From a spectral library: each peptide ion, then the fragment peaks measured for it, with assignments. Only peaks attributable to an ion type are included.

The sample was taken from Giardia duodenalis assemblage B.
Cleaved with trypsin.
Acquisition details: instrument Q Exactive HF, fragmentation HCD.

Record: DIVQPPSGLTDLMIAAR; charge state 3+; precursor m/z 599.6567
m/z 158.092: 8.75 [y1-NH3], m/z 175.119: 64.50 [y1], m/z 201.123: 100.00 [a2]
m/z 229.117: 77.39 [b2], m/z 246.156: 11.97 [y2], m/z 317.193: 37.62 [y3]
m/z 328.187: 28.20 [b3], m/z 339.166: 9.04 [int. PPSG], m/z 358.217: 7.07 [int. LMI]
m/z 430.276: 72.95 [y4], m/z 452.246: 17.48 [int. PPSGL], m/z 561.316: 86.04 [y5]
m/z 622.838: 12.05 [y12²⁺], m/z 662.359: 21.35 [y13-H2O²⁺], m/z 671.362: 70.61 [y13²⁺]
m/z 674.400: 37.87 [y6], m/z 789.429: 36.25 [y7], m/z 794.405: 12.32 [b8]
m/z 890.475: 28.49 [y8], m/z 1129.611: 7.37 [y11-H2O], m/z 1244.653: 14.86 [y12]
Confidence: confident

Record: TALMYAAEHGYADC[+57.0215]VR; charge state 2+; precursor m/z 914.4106
m/z 136.076: 6.19 [imm. Y], m/z 145.097: 16.91 [a2], m/z 173.092: 57.71 [b2]
m/z 175.119: 18.15 [y1], m/z 217.137: 4.91 [int. LM-CO], m/z 235.108: 4.18 [int. YA]
m/z 245.132: 8.25 [int. LM], m/z 267.115: 4.68 [int. MY-CO], m/z 268.166: 4.42 [b3-H2O]
m/z 274.187: 3.03 [y2], m/z 286.176: 100.00 [b3], m/z 295.112: 5.48 [int. MY]
m/z 306.147: 3.59 [int. YAA], m/z 316.170: 4.16 [int. ALM], m/z 366.147: 7.33 [int. MYA]
m/z 389.222: 6.68 [a4], m/z 399.205: 5.13 [b4-H2O], m/z 408.195: 4.83 [int. LMY]
m/z 409.186: 2.77 [int. AAEH], m/z 417.218: 17.54 [b4], m/z 434.217: 51.86 [y3]
m/z 437.184: 2.55 [int. MYAA], m/z 479.232: 3.74 [int. ALMY], m/z 489.220: 5.17 [y8²⁺]
m/z 549.247: 8.16 [y4], m/z 552.284: 3.72 [a5], m/z 562.268: 5.98 [b5-H2O]
m/z 580.280: 6.81 [b5], m/z 589.258: 4.38 [y10²⁺], m/z 620.281: 15.62 [y5]
m/z 624.774: 6.52 [y11²⁺], m/z 633.308: 9.71 [b6-H2O], m/z 651.315: 6.46 [b6]
m/z 704.339: 5.98 [b7-H2O], m/z 706.308: 10.08 [y12²⁺], m/z 722.349: 7.08 [b7]
m/z 771.832: 8.97 [y13²⁺], m/z 783.342: 14.71 [y6], m/z 828.365: 5.92 [y14²⁺]
m/z 833.386: 2.10 [b8-H2O], m/z 840.366: 72.17 [y7], m/z 851.397: 4.32 [b8]
m/z 905.403: 4.07 [prec-H2O²⁺], m/z 977.424: 81.69 [y8], m/z 988.444: 7.81 [b9]
m/z 1045.472: 6.28 [b10], m/z 1088.449: 3.74 [y9-H2O], m/z 1106.466: 48.78 [y9]
m/z 1160.474: 2.78 [y10-NH3], m/z 1177.503: 61.82 [y10], m/z 1231.523: 2.90 [y11-NH3]
m/z 1248.541: 64.70 [y11], m/z 1411.607: 50.78 [y12], m/z 1542.648: 23.78 [y13]
m/z 1655.709: 3.26 [y14]
Confidence: confident

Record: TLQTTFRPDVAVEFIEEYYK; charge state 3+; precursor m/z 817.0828
m/z 171.113: 3.25 [int. VA], m/z 185.092: 3.21 [int. PD-CO], m/z 187.144: 100.00 [a2]
m/z 201.123: 3.01 [int. VE-CO], m/z 212.103: 2.95 [int. QT-H2O], m/z 213.087: 4.39 [int. PD]
m/z 215.139: 24.22 [b2], m/z 229.119: 5.03 [int. VE], m/z 230.113: 5.01 [int. QT]
m/z 233.165: 4.21 [int. FI-CO], m/z 242.149: 2.80 [int. LQ], m/z 243.135: 4.54 [int. IE]
m/z 259.093: 4.17 [int. EE], m/z 261.159: 2.88 [int. FI], m/z 310.176: 17.48 [y2]
m/z 343.198: 5.40 [b3], m/z 372.178: 3.25 [int. IEE], m/z 444.244: 2.48 [b4]
m/z 473.239: 14.22 [y3], m/z 602.283: 11.09 [y4], m/z 615.828: 2.57 [b11²⁺]
m/z 713.320: 2.53 [y5-H2O], m/z 731.324: 19.58 [y5], m/z 844.409: 16.35 [y6]
m/z 848.456: 4.28 [b7], m/z 952.978: 7.50 [y15²⁺], m/z 991.481: 22.53 [y7]
m/z 1003.493: 10.36 [y16²⁺], m/z 1054.025: 28.93 [y17²⁺], m/z 1060.539: 4.42 [b9]
m/z 1102.502: 2.56 [y8-H2O], m/z 1109.539: 15.26 [y18-NH3²⁺], m/z 1118.054: 25.10 [y18²⁺]
m/z 1120.521: 18.26 [y8], m/z 1159.600: 2.49 [b10], m/z 1219.581: 7.75 [y9]
m/z 1230.636: 11.23 [b11], m/z 1290.622: 3.53 [y10], m/z 1329.706: 4.26 [b12]
m/z 1389.682: 2.64 [y11], m/z 1458.738: 4.71 [b13]
Confidence: confident